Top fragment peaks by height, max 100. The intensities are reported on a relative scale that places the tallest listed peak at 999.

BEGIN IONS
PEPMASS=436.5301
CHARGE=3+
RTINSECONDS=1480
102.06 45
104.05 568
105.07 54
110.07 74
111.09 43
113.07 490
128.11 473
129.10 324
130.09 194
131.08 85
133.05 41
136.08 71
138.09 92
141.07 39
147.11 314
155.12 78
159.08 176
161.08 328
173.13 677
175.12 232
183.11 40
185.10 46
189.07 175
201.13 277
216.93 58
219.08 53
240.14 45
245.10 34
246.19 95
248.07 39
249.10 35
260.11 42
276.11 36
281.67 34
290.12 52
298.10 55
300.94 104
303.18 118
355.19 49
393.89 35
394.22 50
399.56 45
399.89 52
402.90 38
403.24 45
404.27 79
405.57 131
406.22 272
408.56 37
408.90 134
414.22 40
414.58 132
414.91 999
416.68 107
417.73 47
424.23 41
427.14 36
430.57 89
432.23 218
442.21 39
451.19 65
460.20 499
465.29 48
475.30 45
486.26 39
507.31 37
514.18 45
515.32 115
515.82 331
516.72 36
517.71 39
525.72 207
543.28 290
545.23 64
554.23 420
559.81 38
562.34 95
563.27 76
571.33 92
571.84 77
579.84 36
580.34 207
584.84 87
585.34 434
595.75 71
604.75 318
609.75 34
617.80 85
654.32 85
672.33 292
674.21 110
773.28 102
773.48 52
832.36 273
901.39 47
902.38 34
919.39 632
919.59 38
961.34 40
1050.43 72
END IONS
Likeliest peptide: VTGMSC[Carbamidomethyl]EHC[Carbamidomethyl]VK (very high, 99%)
Mods: carbamidomethylation on C6 and carbamidomethylation on C9
Theoretical neutral mass: 1306.5468 Da
Intensity explained: 46%
Bond coverage: 10 of 10
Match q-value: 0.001
Specificity: one end was not made by the enzyme
Peak identities: 102.06 imm. E, 104.05 imm. M, 110.07 imm. H, 129.10 y1-H2O, 130.09 y1-NH3, 133.05 imm. C(cam), 147.11 y1, 173.13 a2, 183.11 b2-H2O, 201.13 b2, 240.14 b3-H2O, 246.19 y2, 276.11 int(GMS), 290.12 int(TGM), 406.22 y3, 416.68 y6^2, 427.14 int(C[Carbamidomethyl]EH), 451.19 y7-H2O^2, 460.20 y7^2, 514.18 int(SC[Carbamidomethyl]EH), 516.72 y8-H2O^2, 525.72 y8^2, 543.28 y4, 545.23 y9-H2O^2, 554.23 y9^2, 595.75 y10-H2O^2, 604.75 y10^2, 672.33 y5, 832.36 y6, 901.39 y7-H2O, 919.39 y7, 1050.43 y8

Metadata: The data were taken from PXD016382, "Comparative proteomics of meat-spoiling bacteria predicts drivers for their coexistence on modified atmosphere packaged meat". The sample: material: bacterial cells; medium: meat simulation medium; time: exponential growth phase. The sample was digested using trypsin. The fragmentation method was HCD, and the measurements were made on Q Exactive HF-X.